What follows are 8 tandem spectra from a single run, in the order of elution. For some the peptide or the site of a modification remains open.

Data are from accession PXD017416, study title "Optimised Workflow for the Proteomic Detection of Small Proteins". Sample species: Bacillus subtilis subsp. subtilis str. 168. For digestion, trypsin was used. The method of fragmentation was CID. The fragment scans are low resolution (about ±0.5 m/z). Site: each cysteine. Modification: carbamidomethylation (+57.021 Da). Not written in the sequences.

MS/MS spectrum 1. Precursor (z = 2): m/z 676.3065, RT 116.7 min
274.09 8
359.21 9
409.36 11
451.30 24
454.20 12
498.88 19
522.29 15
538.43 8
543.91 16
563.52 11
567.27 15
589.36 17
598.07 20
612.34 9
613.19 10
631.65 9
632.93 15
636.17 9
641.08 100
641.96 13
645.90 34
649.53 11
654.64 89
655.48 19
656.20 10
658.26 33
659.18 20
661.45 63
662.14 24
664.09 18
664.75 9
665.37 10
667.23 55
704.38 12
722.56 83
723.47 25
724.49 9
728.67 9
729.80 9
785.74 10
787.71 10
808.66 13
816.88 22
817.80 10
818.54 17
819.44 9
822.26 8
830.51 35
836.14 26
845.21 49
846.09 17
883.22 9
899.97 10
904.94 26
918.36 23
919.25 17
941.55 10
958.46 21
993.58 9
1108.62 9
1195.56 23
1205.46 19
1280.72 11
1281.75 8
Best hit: [Carbamyl]-LSDYYEEYVK
Conf.: about even, 40%
What each peak is:
274.09 8 ?
359.21 9 b3
409.36 11 y3
451.30 24 ?
454.20 12 ?
498.88 19 ?
522.29 15 b4
538.43 8 y4
543.91 16 ?
563.52 11 ?
567.27 15 ?
589.36 17 ?
598.07 20 ?
612.34 9 ?
613.19 10 ?
631.65 9 ?
632.93 15 ?
636.17 9 ?
641.08 100 ?
641.96 13 ?
645.90 34 ?
649.53 11 ?
654.64 89 ?
655.48 19 ?
656.20 10 ?
658.26 33 ?
659.18 20 ?
661.45 63 ?
662.14 24 ?
664.09 18 ?
664.75 9 ?
665.37 10 ?
667.23 55 ?
704.38 12 ?
722.56 83 ?
723.47 25 ?
724.49 9 ?
728.67 9 ?
729.80 9 ?
785.74 10 ?
787.71 10 ?
808.66 13 ?
816.88 22 ?
817.80 10 ?
818.54 17 ?
819.44 9 ?
822.26 8 ?
830.51 35 y6
836.14 26 ?
845.21 49 ?
846.09 17 ?
883.22 9 ?
899.97 10 ?
904.94 26 ?
918.36 23 ?
919.25 17 ?
941.55 10 ?
958.46 21 ?
993.58 9 y7
1108.62 9 y8
1195.56 23 y9
1205.46 19 b9
1280.72 11 ?
1281.75 8 ?

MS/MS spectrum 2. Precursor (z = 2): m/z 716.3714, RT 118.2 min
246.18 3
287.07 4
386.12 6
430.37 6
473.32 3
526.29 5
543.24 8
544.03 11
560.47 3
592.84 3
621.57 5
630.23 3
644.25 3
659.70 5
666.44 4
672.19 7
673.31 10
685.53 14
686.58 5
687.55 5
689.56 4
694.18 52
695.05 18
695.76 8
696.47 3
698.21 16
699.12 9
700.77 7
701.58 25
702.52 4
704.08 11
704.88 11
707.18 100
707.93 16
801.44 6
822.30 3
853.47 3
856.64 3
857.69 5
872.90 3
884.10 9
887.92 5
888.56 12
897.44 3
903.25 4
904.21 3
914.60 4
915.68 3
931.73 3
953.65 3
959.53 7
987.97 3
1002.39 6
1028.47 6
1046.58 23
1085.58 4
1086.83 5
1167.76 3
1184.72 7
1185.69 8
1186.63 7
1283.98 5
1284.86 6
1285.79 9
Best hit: [Carbamyl]-GEGVSASELEALVK
Conf.: highly likely, 90%
What each peak is:
246.18 3 y2
287.07 4 b3
386.12 6 b4
430.37 6 y4
473.32 3 b5
526.29 5 b6-H2O
543.24 8 ?
544.03 11 b6
560.47 3 ?
592.84 3 ?
621.57 5 ?
630.23 3 ?
644.25 3 ?
659.70 5 ?
666.44 4 y13 2+
672.19 7 ?
673.31 10 ?
685.53 14 ?
686.58 5 ?
687.55 5 ?
689.56 4 ?
694.18 52 ?
695.05 18 ?
695.76 8 ?
696.47 3 ?
698.21 16 ?
699.12 9 ?
700.77 7 ?
701.58 25 ?
702.52 4 ?
704.08 11 ?
704.88 11 ?
707.18 100 p-H2O 2+
707.93 16 ?
801.44 6 y7
822.30 3 ?
853.47 3 ?
856.64 3 ?
857.69 5 ?
872.90 3 ?
884.10 9 ?
887.92 5 ?
888.56 12 y8
897.44 3 ?
903.25 4 ?
904.21 3 ?
914.60 4 ?
915.68 3 ?
931.73 3 ?
953.65 3 ?
959.53 7 y9
987.97 3 ?
1002.39 6 b10
1028.47 6 y10-H2O
1046.58 23 y10
1085.58 4 ?
1086.83 5 ?
1167.76 3 ?
1184.72 7 y12-H2O
1185.69 8 y12-NH3
1186.63 7 ?
1283.98 5 ?
1284.86 6 ?
1285.79 9 b13

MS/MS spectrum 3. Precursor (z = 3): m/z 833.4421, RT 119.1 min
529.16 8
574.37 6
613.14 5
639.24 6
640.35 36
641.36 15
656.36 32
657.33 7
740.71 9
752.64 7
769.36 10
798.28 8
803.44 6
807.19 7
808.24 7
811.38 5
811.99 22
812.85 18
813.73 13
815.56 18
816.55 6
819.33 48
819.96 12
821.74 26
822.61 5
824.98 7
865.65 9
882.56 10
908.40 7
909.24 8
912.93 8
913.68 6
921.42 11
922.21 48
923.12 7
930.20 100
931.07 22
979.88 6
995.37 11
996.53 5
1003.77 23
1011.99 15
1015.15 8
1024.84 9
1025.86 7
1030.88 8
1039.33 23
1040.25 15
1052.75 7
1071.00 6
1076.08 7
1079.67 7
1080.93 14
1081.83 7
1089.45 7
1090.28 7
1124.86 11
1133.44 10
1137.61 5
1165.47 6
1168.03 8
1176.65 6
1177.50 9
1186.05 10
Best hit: [Carbamyl]-AARQADLIIGIGTRYTDFATSSK
Conf.: about even, 60%
What each peak is:
529.16 8 ?
574.37 6 ?
613.14 5 ?
639.24 6 ?
640.35 36 y6
641.36 15 y6 isotope
656.36 32 b6
657.33 7 b6 isotope
740.71 9 b14 2+
752.64 7 ?
769.36 10 b7
798.28 8 ?
803.44 6 ?
807.19 7 ?
808.24 7 ?
811.38 5 ?
811.99 22 ?
812.85 18 ?
813.73 13 ?
815.56 18 ?
816.55 6 ?
819.33 48 ?
819.96 12 ?
821.74 26 ?
822.61 5 ?
824.98 7 ?
865.65 9 y16 2+
882.56 10 b8
908.40 7 ?
909.24 8 ?
912.93 8 ?
913.68 6 ?
921.42 11 ?
922.21 48 y17 2+
923.12 7 ?
930.20 100 b17 2+
931.07 22 ?
979.88 6 ?
995.37 11 ?
996.53 5 ?
1003.77 23 b18 2+
1011.99 15 ?
1015.15 8 y19 2+
1024.84 9 ?
1025.86 7 ?
1030.88 8 ?
1039.33 23 b19 2+
1040.25 15 ?
1052.75 7 b10
1071.00 6 ?
1076.08 7 ?
1079.67 7 ?
1080.93 14 ?
1081.83 7 ?
1089.45 7 ?
1090.28 7 ?
1124.86 11 ?
1133.44 10 b21 2+
1137.61 5 ?
1165.47 6 ?
1168.03 8 ?
1176.65 6 b22 2+
1177.50 9 ?
1186.05 10 ?

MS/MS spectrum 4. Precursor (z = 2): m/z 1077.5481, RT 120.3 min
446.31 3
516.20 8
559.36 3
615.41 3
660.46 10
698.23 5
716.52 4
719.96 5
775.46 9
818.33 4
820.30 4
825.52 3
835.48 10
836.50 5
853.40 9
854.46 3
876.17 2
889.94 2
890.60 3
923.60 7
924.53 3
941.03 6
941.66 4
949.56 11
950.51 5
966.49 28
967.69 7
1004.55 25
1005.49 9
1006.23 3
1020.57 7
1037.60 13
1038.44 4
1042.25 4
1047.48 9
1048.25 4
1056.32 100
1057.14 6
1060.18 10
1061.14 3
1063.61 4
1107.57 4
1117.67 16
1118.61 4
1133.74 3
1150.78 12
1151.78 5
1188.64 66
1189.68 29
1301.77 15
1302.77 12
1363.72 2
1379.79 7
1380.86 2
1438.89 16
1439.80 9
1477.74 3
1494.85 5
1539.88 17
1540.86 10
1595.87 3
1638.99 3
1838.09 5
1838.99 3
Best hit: [Carbamyl]-TELEVTHIAINDDTIEGLK
Conf.: highly likely, 85%
What each peak is:
446.31 3 y4
516.20 8 b4
559.36 3 y5
615.41 3 b5
660.46 10 y6
698.23 5 ?
716.52 4 b6
719.96 5 y13 2+
775.46 9 y7
818.33 4 ?
820.30 4 ?
825.52 3 a7
835.48 10 b7-H2O
836.50 5 b7-H2O isotope
853.40 9 b7
854.46 3 b7 isotope
876.17 2 ?
889.94 2 ?
890.60 3 y8
923.60 7 ?
924.53 3 ?
941.03 6 y17 2+
941.66 4 ?
949.56 11 b8-NH3
950.51 5 b8-NH3 isotope
966.49 28 b8
967.69 7 ?
1004.55 25 y9
1005.49 9 y9 isotope
1006.23 3 ?
1020.57 7 b9-NH3
1037.60 13 b9
1038.44 4 b9 isotope
1042.25 4 ?
1047.48 9 ?
1048.25 4 ?
1056.32 100 ?
1057.14 6 ?
1060.18 10 ?
1061.14 3 ?
1063.61 4 ?
1107.57 4 ?
1117.67 16 y10
1118.61 4 y10 isotope
1133.74 3 ?
1150.78 12 b10
1151.78 5 b10 isotope
1188.64 66 y11
1189.68 29 y11 isotope
1301.77 15 y12
1302.77 12 y12 isotope
1363.72 2 ?
1379.79 7 b12
1380.86 2 b12 isotope
1438.89 16 y13
1439.80 9 y13 isotope
1477.74 3 b13-NH3
1494.85 5 b13
1539.88 17 y14
1540.86 10 y14 isotope
1595.87 3 b14
1638.99 3 y15
1838.09 5 b16
1838.99 3 b16 isotope

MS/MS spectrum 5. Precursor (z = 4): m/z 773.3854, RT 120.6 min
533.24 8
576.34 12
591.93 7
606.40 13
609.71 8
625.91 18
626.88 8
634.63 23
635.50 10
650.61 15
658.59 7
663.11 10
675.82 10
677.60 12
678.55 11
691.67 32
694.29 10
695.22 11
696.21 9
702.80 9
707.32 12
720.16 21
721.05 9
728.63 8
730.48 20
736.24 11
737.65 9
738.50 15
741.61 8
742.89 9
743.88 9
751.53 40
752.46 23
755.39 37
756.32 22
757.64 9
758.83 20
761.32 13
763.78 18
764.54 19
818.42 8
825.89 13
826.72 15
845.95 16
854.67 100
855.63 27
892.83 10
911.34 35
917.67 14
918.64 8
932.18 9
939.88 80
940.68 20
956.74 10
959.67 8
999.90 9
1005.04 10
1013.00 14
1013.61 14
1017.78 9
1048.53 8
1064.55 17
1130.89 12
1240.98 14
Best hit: LHNGVEMPWFGLGVFKVENGNEATESVK isolated at M+2
Conf.: about even, 60%
Also possible: LHN[Deamidated]GVEMPWFGLGVFKVENGNEATESVK isolated at M+1 - less likely, 25%
What each peak is (first sequence):
533.24 8 b9 2+
576.34 12 ?
591.93 7 ?
606.40 13 ?
609.71 8 ?
625.91 18 ?
626.88 8 ?
634.63 23 y6
635.50 10 y6 isotope
650.61 15 b6
658.59 7 ?
663.11 10 ?
675.82 10 ?
677.60 12 ?
678.55 11 ?
691.67 32 b12 2+
694.29 10 ?
695.22 11 ?
696.21 9 ?
702.80 9 ?
707.32 12 ?
720.16 21 b13 2+
721.05 9 ?
728.63 8 ?
730.48 20 ?
736.24 11 ?
737.65 9 ?
738.50 15 ?
741.61 8 ?
742.89 9 ?
743.88 9 ?
751.53 40 ?
752.46 23 ?
755.39 37 ?
756.32 22 ?
757.64 9 ?
758.83 20 ?
761.32 13 ?
763.78 18 ?
764.54 19 ?
818.42 8 ?
825.89 13 ?
826.72 15 ?
845.95 16 ?
854.67 100 y16 2+
855.63 27 ?
892.83 10 ?
911.34 35 y17 2+
917.67 14 y9-NH3
918.64 8 y9-NH3 isotope
932.18 9 ?
939.88 80 y18 2+
940.68 20 ?
956.74 10 b17 2+
959.67 8 ?
999.90 9 ?
1005.04 10 ?
1013.00 14 ?
1013.61 14 ?
1017.78 9 ?
1048.53 8 y10
1064.55 17 ?
1130.89 12 ?
1240.98 14 ?

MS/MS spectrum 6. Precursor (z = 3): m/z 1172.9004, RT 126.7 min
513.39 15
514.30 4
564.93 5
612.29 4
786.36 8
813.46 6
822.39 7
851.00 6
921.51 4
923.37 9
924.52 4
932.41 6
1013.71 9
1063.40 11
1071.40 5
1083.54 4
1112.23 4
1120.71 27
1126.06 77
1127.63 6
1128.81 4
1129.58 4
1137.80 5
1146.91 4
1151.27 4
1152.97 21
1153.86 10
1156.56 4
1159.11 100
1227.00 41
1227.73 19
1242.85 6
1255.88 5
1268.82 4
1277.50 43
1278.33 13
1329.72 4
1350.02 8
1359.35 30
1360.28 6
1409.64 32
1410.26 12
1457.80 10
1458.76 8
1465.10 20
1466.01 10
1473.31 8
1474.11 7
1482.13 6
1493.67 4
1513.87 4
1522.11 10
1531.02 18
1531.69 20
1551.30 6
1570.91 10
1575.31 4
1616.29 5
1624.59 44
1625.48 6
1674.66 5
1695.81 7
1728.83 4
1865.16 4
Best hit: [Carbamyl]-VKWDQTYTPDDYVYEISQDNSLSNVPLRK
Conf.: highly likely, 85%
What each peak is:
513.39 15 y4
514.30 4 y4 isotope
564.93 5 ?
612.29 4 ?
786.36 8 ?
813.46 6 y7
822.39 7 ?
851.00 6 ?
921.51 4 ?
923.37 9 ?
924.52 4 ?
932.41 6 ?
1013.71 9 y9
1063.40 11 y18 2+
1071.40 5 ?
1083.54 4 ?
1112.23 4 ?
1120.71 27 y19 2+
1126.06 77 ?
1127.63 6 y10
1128.81 4 y10 isotope
1129.58 4 ?
1137.80 5 ?
1146.91 4 ?
1151.27 4 ?
1152.97 21 ?
1153.86 10 ?
1156.56 4 ?
1159.11 100 ?
1227.00 41 y21 2+
1227.73 19 ?
1242.85 6 y11
1255.88 5 ?
1268.82 4 ?
1277.50 43 y22 2+ or b10
1278.33 13 ?
1329.72 4 ?
1350.02 8 y23-H2O 2+ or y23-NH3 2+
1359.35 30 ?
1360.28 6 ?
1409.64 32 y24 2+
1410.26 12 ?
1457.80 10 y13
1458.76 8 y13 isotope
1465.10 20 ?
1466.01 10 ?
1473.31 8 y25 2+
1474.11 7 ?
1482.13 6 ?
1493.67 4 b25-H2O 2+
1513.87 4 ?
1522.11 10 ?
1531.02 18 y26 2+
1531.69 20 ?
1551.30 6 b26 2+
1570.91 10 y14
1575.31 4 ?
1616.29 5 ?
1624.59 44 ?
1625.48 6 ?
1674.66 5 ?
1695.81 7 ?
1728.83 4 ?
1865.16 4 ?

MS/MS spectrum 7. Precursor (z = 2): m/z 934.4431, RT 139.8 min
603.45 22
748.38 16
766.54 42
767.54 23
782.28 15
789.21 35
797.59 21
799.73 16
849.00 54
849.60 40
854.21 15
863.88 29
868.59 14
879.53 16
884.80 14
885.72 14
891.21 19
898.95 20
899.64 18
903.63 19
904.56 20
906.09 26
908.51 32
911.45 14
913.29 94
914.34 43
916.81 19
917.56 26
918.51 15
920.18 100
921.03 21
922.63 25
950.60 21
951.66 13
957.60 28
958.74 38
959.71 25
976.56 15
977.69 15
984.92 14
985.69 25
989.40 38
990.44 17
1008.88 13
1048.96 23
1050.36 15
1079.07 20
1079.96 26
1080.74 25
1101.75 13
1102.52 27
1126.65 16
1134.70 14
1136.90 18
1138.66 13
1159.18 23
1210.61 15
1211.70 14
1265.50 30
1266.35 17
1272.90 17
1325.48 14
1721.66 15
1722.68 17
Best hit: [Carbamyl]-QQDENMEALYETIIK
Conf.: highly likely, 90%
What each peak is:
603.45 22 y5
748.38 16 ?
766.54 42 y6
767.54 23 y6 isotope
782.28 15 ?
789.21 35 b6
797.59 21 ?
799.73 16 ?
849.00 54 y14 2+
849.60 40 ?
854.21 15 ?
863.88 29 ?
868.59 14 ?
879.53 16 y7
884.80 14 ?
885.72 14 ?
891.21 19 ?
898.95 20 ?
899.64 18 ?
903.63 19 ?
904.56 20 ?
906.09 26 ?
908.51 32 ?
911.45 14 ?
913.29 94 ?
914.34 43 ?
916.81 19 ?
917.56 26 ?
918.51 15 ?
920.18 100 ?
921.03 21 ?
922.63 25 ?
950.60 21 y8
951.66 13 y8 isotope
957.60 28 ?
958.74 38 ?
959.71 25 ?
976.56 15 ?
977.69 15 ?
984.92 14 ?
985.69 25 ?
989.40 38 b8
990.44 17 b8 isotope
1008.88 13 ?
1048.96 23 ?
1050.36 15 ?
1079.07 20 ?
1079.96 26 ?
1080.74 25 ?
1101.75 13 ?
1102.52 27 b9
1126.65 16 ?
1134.70 14 ?
1136.90 18 ?
1138.66 13 ?
1159.18 23 ?
1210.61 15 y10
1211.70 14 y10 isotope
1265.50 30 b10
1266.35 17 b10 isotope
1272.90 17 ?
1325.48 14 ?
1721.66 15 ?
1722.68 17 ?

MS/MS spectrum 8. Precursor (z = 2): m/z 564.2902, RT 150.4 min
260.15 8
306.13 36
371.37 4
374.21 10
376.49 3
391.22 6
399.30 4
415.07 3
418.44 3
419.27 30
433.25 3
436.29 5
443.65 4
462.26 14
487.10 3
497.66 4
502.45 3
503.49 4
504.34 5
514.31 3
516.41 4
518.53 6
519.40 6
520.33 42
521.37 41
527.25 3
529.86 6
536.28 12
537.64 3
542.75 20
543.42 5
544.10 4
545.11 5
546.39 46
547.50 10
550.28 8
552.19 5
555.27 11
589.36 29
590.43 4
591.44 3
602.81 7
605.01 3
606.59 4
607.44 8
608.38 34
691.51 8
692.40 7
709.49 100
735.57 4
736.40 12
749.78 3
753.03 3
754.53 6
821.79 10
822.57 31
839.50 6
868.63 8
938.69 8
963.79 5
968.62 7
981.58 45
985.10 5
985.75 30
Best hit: [Carbamyl]-VYITSFNLQ
Conf.: highly likely, 90%
What each peak is:
260.15 8 y2
306.13 36 b2
371.37 4 ?
374.21 10 y3
376.49 3 ?
391.22 6 a3
399.30 4 ?
415.07 3 ?
418.44 3 ?
419.27 30 b3
433.25 3 ?
436.29 5 ?
443.65 4 ?
462.26 14 ?
487.10 3 ?
497.66 4 ?
502.45 3 b4-H2O
503.49 4 ?
504.34 5 y4-NH3
514.31 3 ?
516.41 4 ?
518.53 6 ?
519.40 6 ?
520.33 42 b4
521.37 41 y4
527.25 3 ?
529.86 6 ?
536.28 12 ?
537.64 3 ?
542.75 20 ?
543.42 5 ?
544.10 4 ?
545.11 5 ?
546.39 46 ?
547.50 10 ?
550.28 8 ?
552.19 5 ?
555.27 11 p-H2O 2+
589.36 29 b5-H2O
590.43 4 ?
591.44 3 ?
602.81 7 ?
605.01 3 ?
606.59 4 ?
607.44 8 b5
608.38 34 y5
691.51 8 y6-H2O
692.40 7 ?
709.49 100 y6
735.57 4 ?
736.40 12 b6-H2O
749.78 3 ?
753.03 3 ?
754.53 6 b6
821.79 10 ?
822.57 31 y7
839.50 6 ?
868.63 8 b7
938.69 8 ?
963.79 5 ?
968.62 7 y8-NH3
981.58 45 b8
985.10 5 ?
985.75 30 y8